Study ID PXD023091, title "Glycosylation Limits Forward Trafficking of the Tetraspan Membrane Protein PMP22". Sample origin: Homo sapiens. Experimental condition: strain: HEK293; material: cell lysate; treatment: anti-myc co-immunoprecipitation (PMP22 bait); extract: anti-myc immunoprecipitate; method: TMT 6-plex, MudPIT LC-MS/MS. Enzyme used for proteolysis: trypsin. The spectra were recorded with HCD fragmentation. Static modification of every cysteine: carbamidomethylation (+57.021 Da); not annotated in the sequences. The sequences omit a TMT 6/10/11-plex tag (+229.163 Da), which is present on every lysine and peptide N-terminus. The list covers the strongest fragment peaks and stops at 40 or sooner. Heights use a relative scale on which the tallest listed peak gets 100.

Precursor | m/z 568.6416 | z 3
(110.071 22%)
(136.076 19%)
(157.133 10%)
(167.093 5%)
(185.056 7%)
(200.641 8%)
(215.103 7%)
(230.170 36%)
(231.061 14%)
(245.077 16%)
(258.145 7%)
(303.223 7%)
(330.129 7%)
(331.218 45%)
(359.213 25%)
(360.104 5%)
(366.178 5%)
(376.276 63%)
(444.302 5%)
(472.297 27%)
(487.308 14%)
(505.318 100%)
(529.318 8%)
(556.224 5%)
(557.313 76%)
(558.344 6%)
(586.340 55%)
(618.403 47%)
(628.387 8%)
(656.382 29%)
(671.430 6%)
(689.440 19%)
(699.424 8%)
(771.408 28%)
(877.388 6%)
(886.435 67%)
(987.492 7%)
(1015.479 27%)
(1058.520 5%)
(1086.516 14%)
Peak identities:
505.318 y2
557.313 b3
886.435 b6
376.276 y1
618.403 y3
331.218 b1
230.170 tag ion
656.382 b4
771.408 b5
1015.479 b7
689.440 y4
245.077 internal-DE
487.308 y2-H2O
1086.516 b8
231.061 internal-DD
529.318 a3
628.387 a4
330.129 internal-VDD
215.103 internal-VD
303.223 a1
671.430 y4-H2O
1058.520 a8
360.104 internal-DDE
556.224 internal-PEVDD
Leading candidate: TPEVDDEALEK
Match confidence: 99%
PTMs: only the fixed ones
Monoisotopic mass: 1702.9031 Da
Precursor mass error: -0.1 ppm
Share of listed intensity explained: 75%
Cleavages seen: 9 of 10
Organism: Bos taurus
Measured neutral mass: 1702.903 Da